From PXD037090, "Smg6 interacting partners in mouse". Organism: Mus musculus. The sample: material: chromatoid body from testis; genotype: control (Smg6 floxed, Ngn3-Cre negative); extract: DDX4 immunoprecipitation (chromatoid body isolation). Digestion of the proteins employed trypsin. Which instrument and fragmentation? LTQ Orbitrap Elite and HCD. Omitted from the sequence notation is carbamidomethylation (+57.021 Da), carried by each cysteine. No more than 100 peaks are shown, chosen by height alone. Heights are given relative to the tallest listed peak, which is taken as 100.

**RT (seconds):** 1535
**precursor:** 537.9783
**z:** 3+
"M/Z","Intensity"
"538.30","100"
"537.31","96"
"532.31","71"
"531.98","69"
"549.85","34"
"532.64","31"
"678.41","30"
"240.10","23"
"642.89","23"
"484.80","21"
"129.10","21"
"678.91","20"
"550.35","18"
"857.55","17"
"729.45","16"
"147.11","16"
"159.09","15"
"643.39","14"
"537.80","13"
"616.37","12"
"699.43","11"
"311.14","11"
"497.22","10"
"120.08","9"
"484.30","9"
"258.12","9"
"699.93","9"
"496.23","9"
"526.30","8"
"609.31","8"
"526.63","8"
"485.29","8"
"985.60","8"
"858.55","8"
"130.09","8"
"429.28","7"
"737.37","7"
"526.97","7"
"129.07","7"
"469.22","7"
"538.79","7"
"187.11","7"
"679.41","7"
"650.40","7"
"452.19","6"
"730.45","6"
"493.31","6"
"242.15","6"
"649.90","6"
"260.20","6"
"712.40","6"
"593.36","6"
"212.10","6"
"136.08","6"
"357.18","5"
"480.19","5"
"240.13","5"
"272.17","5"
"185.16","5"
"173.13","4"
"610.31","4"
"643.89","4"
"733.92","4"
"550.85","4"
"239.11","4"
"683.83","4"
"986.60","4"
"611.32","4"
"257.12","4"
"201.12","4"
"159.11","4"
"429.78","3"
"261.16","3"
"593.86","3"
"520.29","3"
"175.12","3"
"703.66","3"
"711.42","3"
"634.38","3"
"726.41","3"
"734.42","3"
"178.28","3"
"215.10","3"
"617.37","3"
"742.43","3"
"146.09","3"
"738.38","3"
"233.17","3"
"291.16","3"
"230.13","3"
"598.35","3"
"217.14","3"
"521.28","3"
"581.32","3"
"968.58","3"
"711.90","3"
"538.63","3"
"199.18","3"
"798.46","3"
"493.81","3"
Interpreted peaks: [(129.10, "y1-H2O"), (130.09, "y1-NH3"), (147.11, "y1"), (159.09, "W immonium"), (230.13, "int(AW-CO)"), (239.11, "b2-H2O"), (240.10, "b2-NH3"), (242.15, "int(IQ)"), (257.12, "b2"), (258.12, "int(AW)"), (260.20, "y2"), (311.14, "b3-NH3"), (357.18, "int(INE)"), (429.28, "y7^2"), (429.78, "y7^2+i"), (484.30, "y8-H2O^2"), (484.80, "y8-NH3^2"), (485.29, "y8-NH3^2+i"), (493.31, "y8^2"), (493.81, "y8^2+i"), (496.23, "b4-H2O"), (497.22, "b4-NH3"), (531.98, "parent-H2O^3"), (532.31, "parent-H2O^3+i"), (532.64, "parent-H2O^3+2i"), (549.85, "y9^2"), (550.35, "y9^2+i"), (550.85, "y9^2+2i"), (598.35, "y5-H2O"), (609.31, "b5-H2O"), (611.32, "b10-H2O^2"), (616.37, "y5"), (617.37, "y5+i"), (634.38, "y10-NH3^2"), (642.89, "y10^2"), (643.39, "y10^2+i"), (643.89, "y10^2+2i"), (678.41, "y11^2"), (678.91, "y11^2+i"), (679.41, "y11^2+2i"), (729.45, "y6"), (730.45, "y6+i"), (733.92, "y12-NH3^2"), (737.37, "b6-H2O"), (738.38, "b6-H2O+i"), (742.43, "y12^2"), (857.55, "y7"), (858.55, "y7+i"), (968.58, "y8-NH3"), (985.60, "y8"), (986.60, "y8+i")]
Peptide call: QQAWIQKINELIK, probability 99%
Mods: none
Calculated mass: 1610.9144 Da
Share of listed intensity explained: 60%
Backbone bonds with an ion: 10 of 12
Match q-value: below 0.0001
From protein: Cell growth-regulating nucleolar protein (Lyar, Q08288)
Position in protein: 74-86